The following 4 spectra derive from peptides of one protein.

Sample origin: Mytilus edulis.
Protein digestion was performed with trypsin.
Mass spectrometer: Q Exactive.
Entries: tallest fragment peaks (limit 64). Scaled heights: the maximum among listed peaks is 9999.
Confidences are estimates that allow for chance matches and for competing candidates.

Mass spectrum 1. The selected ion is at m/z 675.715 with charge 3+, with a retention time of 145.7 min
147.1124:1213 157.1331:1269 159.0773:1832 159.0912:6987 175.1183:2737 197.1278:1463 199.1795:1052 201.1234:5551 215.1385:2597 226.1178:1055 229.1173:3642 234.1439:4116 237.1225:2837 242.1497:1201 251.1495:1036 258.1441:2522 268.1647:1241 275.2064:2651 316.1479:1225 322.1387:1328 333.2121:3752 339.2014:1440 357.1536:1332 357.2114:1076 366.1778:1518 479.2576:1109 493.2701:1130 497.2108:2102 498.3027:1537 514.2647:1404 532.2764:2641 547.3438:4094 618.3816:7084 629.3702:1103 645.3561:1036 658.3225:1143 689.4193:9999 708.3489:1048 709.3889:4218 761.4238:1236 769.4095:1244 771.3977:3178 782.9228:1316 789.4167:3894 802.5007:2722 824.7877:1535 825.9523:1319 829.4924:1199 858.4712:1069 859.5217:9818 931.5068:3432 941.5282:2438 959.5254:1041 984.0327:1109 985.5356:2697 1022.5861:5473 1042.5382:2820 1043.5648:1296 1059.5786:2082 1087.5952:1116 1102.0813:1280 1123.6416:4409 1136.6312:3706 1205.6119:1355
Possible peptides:
- TGVTGPYLLTYGLAATLVSK, 99%
Annotation: 147.1124 (y1); 159.0773 (b2); 201.1234 (int VT); 215.1385 (y4-NH3^2); 234.1439 (y2); 242.1497 (int GLA); 258.1441 (b3); 322.1387 (int TYG); 333.2121 (y3); 357.2114 (int LAAT); 547.3438 (y5); 618.3816 (y6); 658.3225 (b7-H2O); 689.4193 (y7); 771.3977 (b8-H2O); 789.4167 (b8); 802.5007 (y8); 859.5217 (y9); 985.5356 (b10-H2O); 1022.5861 (y10); 1123.6416 (y11); 1205.6119 (b12-H2O)

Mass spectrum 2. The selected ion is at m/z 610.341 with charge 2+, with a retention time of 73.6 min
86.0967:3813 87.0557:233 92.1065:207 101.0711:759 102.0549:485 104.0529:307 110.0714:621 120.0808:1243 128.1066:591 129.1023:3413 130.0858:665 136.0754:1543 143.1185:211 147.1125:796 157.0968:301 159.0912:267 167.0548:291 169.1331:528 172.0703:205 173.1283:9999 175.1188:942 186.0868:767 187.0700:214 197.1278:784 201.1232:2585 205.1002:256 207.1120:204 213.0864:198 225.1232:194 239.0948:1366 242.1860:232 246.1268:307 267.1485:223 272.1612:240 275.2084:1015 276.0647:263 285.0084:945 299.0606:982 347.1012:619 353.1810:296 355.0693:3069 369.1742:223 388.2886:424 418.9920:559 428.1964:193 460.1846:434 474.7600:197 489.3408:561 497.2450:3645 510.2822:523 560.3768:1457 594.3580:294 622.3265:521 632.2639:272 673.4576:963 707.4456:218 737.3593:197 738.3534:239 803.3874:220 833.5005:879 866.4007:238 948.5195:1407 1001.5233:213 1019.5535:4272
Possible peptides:
- SIADC(cam)IATLKK, 99%
Annotation: 86.0967 (imm L/I); 129.1023 (y1-H2O); 130.0858 (y1-NH3); 147.1125 (y1); 173.1283 (a2); 187.0700 (int AD); 201.1232 (b2); 242.1860 (int LK); 272.1612 (b3); 275.2084 (y2); 276.0647 (int DC(cam)); 347.1012 (int ADC(cam)); 369.1742 (b4-H2O); 388.2886 (y3); 460.1846 (int IADC(cam)); 474.7600 (y8^2); 489.3408 (y4); 510.2822 (y9^2); 560.3768 (y5); 673.4576 (y6); 833.5005 (y7); 948.5195 (y8); 1019.5535 (y9)

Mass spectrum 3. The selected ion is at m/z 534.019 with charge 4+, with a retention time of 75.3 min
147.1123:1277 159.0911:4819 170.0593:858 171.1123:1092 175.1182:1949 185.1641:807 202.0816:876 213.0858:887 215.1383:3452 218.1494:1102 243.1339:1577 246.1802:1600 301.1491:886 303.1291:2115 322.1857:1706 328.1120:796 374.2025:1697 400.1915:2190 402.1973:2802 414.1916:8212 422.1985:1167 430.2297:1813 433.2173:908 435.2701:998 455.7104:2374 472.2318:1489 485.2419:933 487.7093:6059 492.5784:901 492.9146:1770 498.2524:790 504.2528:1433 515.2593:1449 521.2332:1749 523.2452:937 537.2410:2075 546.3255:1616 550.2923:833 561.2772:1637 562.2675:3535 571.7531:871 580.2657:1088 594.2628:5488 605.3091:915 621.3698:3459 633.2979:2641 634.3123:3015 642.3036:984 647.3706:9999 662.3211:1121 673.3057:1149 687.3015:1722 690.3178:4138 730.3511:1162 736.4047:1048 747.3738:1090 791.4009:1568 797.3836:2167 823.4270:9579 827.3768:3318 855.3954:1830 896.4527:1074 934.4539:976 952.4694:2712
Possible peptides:
- RFEQEHM(ox)VNWITSNVVK, 99%
Annotation: 147.1123 (y1); 159.0911 (imm W); 246.1802 (y2); 301.1491 (int SNV); 303.1291 (int TSN); 402.1973 (int TSNV); 414.1916 (b6^2); 433.2173 (b3); 487.7093 (b7^2); 515.2593 (int NWIT); 537.2410 (b8^2); 546.3255 (y5); 561.2772 (b4); 594.2628 (b9^2); 647.3706 (y6); 662.3211 (a5); 687.3015 (b10^2); 690.3178 (b5); 827.3768 (b6)

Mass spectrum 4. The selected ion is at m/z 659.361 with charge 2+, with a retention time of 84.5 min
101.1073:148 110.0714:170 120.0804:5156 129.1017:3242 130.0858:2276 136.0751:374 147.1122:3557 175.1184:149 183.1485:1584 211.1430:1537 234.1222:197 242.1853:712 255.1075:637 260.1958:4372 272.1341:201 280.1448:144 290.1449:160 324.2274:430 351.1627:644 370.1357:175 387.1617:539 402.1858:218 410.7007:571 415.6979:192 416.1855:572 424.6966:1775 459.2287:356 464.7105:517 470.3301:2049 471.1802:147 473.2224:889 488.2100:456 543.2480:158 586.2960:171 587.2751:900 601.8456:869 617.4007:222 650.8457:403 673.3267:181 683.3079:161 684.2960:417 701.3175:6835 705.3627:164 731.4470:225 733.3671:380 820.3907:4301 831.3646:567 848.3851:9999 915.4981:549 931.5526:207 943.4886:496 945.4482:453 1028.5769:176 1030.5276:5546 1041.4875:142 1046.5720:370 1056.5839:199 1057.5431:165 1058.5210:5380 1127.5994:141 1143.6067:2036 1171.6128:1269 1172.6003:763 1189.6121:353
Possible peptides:
- DRDTVNFPILK, 99%
Annotation: 101.1073 (imm K); 120.0804 (imm F); 129.1017 (y1-H2O); 130.0858 (y1-NH3); 147.1122 (y1); 183.1485 (int PI-CO); 211.1430 (int PI); 242.1853 (y2-H2O); 255.1075 (b2-NH3); 260.1958 (y2); 272.1341 (b2); 324.2274 (int PIL); 351.1627 (b6^2); 370.1357 (b3-NH3); 387.1617 (b3); 416.1855 (b7-NH3^2); 424.6966 (b7^2); 464.7105 (b8-NH3^2); 470.3301 (y4); 471.1802 (b4-NH3); 473.2224 (b8^2); 488.2100 (b4); 587.2751 (b5); 601.8456 (y10^2); 617.4007 (y5); 650.8457 (p-NH3^2); 673.3267 (a6); 683.3079 (b6-H2O); 684.2960 (b6-NH3); 701.3175 (b6); 731.4470 (y6); 820.3907 (a7); 831.3646 (b7-NH3); 848.3851 (b7); 931.5526 (y8); 1028.5769 (y9-H2O); 1030.5276 (a9); 1041.4875 (b9-NH3); 1058.5210 (b9); 1143.6067 (a10); 1171.6128 (b10)

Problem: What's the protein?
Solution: ATP synthase subunit b (MEDL_26226, A0A8S3S1F7).

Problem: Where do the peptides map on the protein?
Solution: DRDTVNFPILK (69-79), TGVTGPYLLTYGLAATLVSK (104-123), RFEQEHMVNWITSNVVK (243-259), SIADCIATLKK (269-279).

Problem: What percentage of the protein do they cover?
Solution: 20%, that is 59 of 288 residues.